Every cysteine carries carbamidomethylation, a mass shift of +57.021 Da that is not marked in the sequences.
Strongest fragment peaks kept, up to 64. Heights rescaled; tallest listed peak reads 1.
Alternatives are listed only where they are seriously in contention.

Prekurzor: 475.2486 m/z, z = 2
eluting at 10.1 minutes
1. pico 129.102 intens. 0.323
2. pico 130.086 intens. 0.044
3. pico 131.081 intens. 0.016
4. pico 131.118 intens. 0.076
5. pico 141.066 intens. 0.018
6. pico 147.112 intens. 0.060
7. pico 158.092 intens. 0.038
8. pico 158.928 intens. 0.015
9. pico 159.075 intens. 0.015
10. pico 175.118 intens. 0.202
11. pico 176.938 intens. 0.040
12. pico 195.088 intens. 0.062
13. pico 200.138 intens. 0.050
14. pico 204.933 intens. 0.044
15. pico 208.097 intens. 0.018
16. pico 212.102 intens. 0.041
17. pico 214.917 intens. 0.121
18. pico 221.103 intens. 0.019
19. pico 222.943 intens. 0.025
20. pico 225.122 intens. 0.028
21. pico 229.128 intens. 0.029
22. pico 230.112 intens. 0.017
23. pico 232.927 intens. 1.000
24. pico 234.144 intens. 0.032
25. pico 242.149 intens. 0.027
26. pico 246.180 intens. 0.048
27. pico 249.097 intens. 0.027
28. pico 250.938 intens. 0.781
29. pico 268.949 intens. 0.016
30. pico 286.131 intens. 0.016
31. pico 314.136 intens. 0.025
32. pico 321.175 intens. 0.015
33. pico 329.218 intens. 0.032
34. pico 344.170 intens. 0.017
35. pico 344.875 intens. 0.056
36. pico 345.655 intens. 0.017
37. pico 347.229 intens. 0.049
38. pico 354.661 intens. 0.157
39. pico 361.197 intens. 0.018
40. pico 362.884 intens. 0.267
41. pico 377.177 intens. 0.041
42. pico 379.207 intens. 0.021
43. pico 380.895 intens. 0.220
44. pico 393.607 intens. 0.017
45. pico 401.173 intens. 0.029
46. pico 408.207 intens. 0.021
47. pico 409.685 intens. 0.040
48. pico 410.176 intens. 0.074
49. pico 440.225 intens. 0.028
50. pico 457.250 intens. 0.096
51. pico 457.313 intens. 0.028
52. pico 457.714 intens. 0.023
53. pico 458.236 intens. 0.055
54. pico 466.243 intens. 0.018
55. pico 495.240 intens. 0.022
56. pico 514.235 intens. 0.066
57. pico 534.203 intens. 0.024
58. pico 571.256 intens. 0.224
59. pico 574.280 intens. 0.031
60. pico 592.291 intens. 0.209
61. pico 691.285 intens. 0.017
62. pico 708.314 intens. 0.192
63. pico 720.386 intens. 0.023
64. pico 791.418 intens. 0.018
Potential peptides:
- GTAKPSSSSK, probability 0.90
Modified residues: none
Monoisotopic mass: 948.4876 Da
Precursor mass error: -5.2 ppm
Intensity explained: 17%
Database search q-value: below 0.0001
Taxon: Mus musculus
Residues whose order the peaks leave open: G1-T2
Fragment ions: [(129.102, "y(1)-H2O+"), (130.086, "y(1)-NH3+"), (131.081, "a(2)+"), (141.066, "b(2)-H2O+"), (147.112, "y(1)+"), (159.075, "b(2)+"), (212.102, "b(3)-H2O+"), (230.112, "b(3)+"), (234.144, "y(2)+"), (321.175, "y(3)+"), (408.207, "y(4)+"), (466.243, "p-H2O++"), (495.240, "y(5)+"), (574.280, "y(6)-H2O+"), (592.291, "y(6)+"), (720.386, "y(7)+"), (791.418, "y(8)+")]

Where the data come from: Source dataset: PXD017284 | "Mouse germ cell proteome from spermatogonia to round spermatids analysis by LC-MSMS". This sample is of Mus musculus origin. Experimental condition: material: male germ cells; fraction: fraction 1. Digestion: trypsin. Instrument and fragmentation method: Q Exactive HF, HCD.